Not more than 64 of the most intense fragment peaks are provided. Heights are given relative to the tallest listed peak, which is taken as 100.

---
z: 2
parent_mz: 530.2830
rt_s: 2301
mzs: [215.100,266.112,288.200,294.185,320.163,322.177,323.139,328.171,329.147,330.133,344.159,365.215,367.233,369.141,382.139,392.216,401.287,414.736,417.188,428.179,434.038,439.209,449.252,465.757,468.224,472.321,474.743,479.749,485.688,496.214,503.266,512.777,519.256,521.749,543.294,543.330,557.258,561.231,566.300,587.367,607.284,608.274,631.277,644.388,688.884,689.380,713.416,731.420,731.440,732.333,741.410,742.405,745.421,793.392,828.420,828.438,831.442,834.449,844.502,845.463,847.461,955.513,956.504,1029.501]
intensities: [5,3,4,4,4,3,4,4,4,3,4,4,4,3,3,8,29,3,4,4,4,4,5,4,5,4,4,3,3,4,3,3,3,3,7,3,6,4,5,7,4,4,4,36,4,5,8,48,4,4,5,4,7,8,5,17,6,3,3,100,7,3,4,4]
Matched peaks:
288.200,y2
401.287,y3
587.367,y4
294.185,y4 2+
644.388,y5
731.420,y6
845.463,y7
215.100,b2
329.147,b3
713.416,y6-H2O
828.438,y7-NH3
Likeliest peptide: DVNSGWLLR (confident, 99%)
PTMs: none
Chemical formula: C47H74N14O14
Intensity explained: 53%
From protein: Cytochrome b (petB, Q57BX5)
Protein positions: 86-94
Species: Brucella abortus
Precursor neutral mass: 1058.551 Da
Order not shown by the fragments: D1-V2, L8-R9

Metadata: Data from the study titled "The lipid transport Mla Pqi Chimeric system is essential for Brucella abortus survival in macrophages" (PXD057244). Species sampled: Brucella abortus. The sample: material: cell lysate; extract: Strep-tag affinity pull-down of MpcA (MagStrep XT beads). The proteins were cleaved with trypsin. MS instrument: timsTOF Pro.